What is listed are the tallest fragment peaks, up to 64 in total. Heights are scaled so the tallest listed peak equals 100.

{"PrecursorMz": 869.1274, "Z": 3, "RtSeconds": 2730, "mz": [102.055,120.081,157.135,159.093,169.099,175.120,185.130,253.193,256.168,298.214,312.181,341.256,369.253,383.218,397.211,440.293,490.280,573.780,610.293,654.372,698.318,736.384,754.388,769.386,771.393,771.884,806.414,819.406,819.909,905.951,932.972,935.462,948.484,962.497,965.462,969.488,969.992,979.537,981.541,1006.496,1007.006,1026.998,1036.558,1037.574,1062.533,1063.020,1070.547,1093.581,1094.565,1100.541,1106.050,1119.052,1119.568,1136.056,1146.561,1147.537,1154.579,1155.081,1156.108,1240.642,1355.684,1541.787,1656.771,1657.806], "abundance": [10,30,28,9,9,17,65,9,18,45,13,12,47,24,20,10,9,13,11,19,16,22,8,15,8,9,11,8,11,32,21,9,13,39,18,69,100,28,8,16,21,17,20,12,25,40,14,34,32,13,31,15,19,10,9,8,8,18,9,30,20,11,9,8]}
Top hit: LALALADPALDWDFGGPLDTAVAHR (0.99)
Modifications: none; Calculated mass: 2604.3336 Da; Error: +10.3 ppm; Matched intensity: 64%; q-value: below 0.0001; From protein: Ribonuclease II (C3Y92_18770, A0A4P6HUK2); Residues: 320-344; Residues whose order the peaks leave open: L1-A2, P8-L10, P17-L18, T20-V22
Peaks accounted for:
mz,ion
175.120,y1
312.181,y2
383.218,y3
654.372,y6
769.386,y7
979.537,y9
490.280,y9++
1036.558,y10
1093.581,y11
1240.642,y12
1355.684,y13
771.393,y14++
1656.771,y15
969.488,y18++
1026.998,y19++
1062.533,y20++
1119.052,y21++
1154.579,y22++
185.130,b2
298.214,b3
369.253,b4
962.497,y9-NH3
157.135,a2
341.256,a4
169.099,internal PA
256.168,internal ALA
397.211,internal LADP
698.318,internal PALDWD
120.081,Imm-F
159.093,Imm-W
969.992,y18++ M+1
1155.081,y22++ M+1

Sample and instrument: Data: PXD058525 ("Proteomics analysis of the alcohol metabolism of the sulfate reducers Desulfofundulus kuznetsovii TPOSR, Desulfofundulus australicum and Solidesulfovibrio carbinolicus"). Sample details: material: cells; genotype: wild type; treatment: electron donor: ethanol; dose: 20 mM; medium: sulfate basal medium with cobalt and vitamin B12; time: mid-exponential phase. Proteins were proteolysed with trypsin. Acquired on Orbitrap Exploris 480 with HCD.